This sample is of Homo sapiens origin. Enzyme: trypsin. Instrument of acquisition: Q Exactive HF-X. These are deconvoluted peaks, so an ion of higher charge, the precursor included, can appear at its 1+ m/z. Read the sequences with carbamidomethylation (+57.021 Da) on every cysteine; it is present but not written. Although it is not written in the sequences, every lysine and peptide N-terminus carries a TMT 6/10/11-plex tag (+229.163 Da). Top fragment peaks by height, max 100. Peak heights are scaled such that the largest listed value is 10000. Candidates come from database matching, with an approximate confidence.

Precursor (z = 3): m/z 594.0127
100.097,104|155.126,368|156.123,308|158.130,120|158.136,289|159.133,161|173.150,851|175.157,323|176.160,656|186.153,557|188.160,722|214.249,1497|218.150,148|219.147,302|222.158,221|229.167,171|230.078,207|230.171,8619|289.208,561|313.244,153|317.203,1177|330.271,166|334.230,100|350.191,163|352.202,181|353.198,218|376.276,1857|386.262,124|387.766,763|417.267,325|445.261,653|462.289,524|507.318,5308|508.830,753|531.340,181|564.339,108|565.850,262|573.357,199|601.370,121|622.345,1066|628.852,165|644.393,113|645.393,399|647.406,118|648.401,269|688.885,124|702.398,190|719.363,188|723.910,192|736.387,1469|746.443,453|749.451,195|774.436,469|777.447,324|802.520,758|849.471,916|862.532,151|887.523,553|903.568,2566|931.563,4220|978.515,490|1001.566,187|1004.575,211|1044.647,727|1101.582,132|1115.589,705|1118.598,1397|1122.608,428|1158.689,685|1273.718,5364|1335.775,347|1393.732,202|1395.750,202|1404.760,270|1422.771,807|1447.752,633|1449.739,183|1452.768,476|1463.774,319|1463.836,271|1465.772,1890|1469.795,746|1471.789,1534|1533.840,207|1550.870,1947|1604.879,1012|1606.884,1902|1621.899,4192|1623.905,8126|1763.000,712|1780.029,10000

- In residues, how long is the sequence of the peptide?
  Its length is 9 residues.

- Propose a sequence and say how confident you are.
  #1 SQKEINDMK (0.99)

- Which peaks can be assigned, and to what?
  376.276 -> y1, 507.318 -> y2, 622.345 -> y3, 736.387 -> y4, 849.471 -> y5, 978.515 -> y6, 1335.775 -> y7, 1463.836 -> y8, 317.203 -> b1, 445.261 -> b2, 802.520 -> b3, 931.563 -> b4, 1044.647 -> b5, 1158.689 -> b6, 1273.718 -> b7, 1404.760 -> b8, 719.363 -> y4-17, 723.910 -> y8-17(2+), 628.852 -> b7-17(2+), 289.208 -> a1, 417.267 -> a2, 903.568 -> a4, 1780.029 -> prec, 230.171 -> cleaved tag

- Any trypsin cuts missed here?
  Yes, 1; the enzyme did not cut after K3.

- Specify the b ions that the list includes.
  b1, b2, b3, b4, b5, b6, b7 and b8.

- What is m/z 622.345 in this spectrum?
  The signal at m/z 622.345 is annotated y3: the last 3 residues (DMK), charge 1+.

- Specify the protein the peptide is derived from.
  Cytoskeleton-associated protein 4 (CKAP4, Q07065), residues 262 to 270.